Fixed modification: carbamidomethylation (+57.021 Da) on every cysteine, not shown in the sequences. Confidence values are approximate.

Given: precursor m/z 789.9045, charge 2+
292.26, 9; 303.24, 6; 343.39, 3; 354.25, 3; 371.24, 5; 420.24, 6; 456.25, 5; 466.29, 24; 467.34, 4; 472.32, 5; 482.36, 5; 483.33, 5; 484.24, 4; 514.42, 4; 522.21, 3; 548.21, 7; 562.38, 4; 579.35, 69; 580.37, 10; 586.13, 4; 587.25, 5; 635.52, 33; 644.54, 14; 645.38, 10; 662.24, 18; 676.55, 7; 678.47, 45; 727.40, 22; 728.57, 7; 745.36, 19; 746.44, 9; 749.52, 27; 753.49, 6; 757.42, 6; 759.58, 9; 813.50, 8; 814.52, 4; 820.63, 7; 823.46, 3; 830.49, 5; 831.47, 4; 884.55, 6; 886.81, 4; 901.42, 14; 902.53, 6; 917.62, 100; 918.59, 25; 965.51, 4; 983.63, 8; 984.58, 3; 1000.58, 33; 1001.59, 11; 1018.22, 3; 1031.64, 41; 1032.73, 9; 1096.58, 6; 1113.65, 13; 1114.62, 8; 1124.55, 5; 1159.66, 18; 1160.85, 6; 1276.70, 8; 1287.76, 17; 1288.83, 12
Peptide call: YQQQNPAAVLYQR
Conf.: confident, 99%
PTMs: none
Chemical formula: C70H107N21O21
Matched intensity: 75%
Bond coverage: 10 of 12
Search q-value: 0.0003
Taxon: Homo sapiens
Neutral mass: 1577.794 Da
Order not fixed by the main ion series: Y1-Q2, Q12-R13
Assignments: 292.26 is b2 | 303.24 is y2 | 420.24 is b3 | 466.29 is y3 | 467.34 is y3 iso1 | 548.21 is b4 | 562.38 is y4-NH3 | 579.35 is y4 | 580.37 is y4 iso1 | 644.54 is y11²⁺ | 662.24 is b5 | 678.47 is y5 | 749.52 is y6 | 813.50 is b7-NH3 | 814.52 is b7-NH3 iso1 | 820.63 is y7 | 830.49 is b7 | 884.55 is b8-NH3 | 901.42 is b8 | 902.53 is b8 iso1 | 917.62 is y8 | 918.59 is y8 iso1 | 983.63 is b9-NH3 | 984.58 is b9-NH3 iso1 | 1000.58 is b9 | 1001.59 is b9 iso1 | 1031.64 is y9 | 1032.73 is y9 iso1 | 1096.58 is b10-NH3 | 1113.65 is b10 | 1114.62 is b10 iso1 | 1159.66 is y10 | 1160.85 is y10 iso1 | 1276.70 is b11 | 1287.76 is y11 | 1288.83 is y11 iso1

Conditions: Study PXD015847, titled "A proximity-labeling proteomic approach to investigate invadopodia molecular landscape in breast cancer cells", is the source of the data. Biological source: Homo sapiens. Sample conditions: strain: MDA-MB-231; material: cells; extract: avidin pulldown of biotinylated proteins. Peptides were generated by digestion with trypsin. Data were collected on LTQ Orbitrap Velos. Fragment m/z values are accurate only to about 0.5.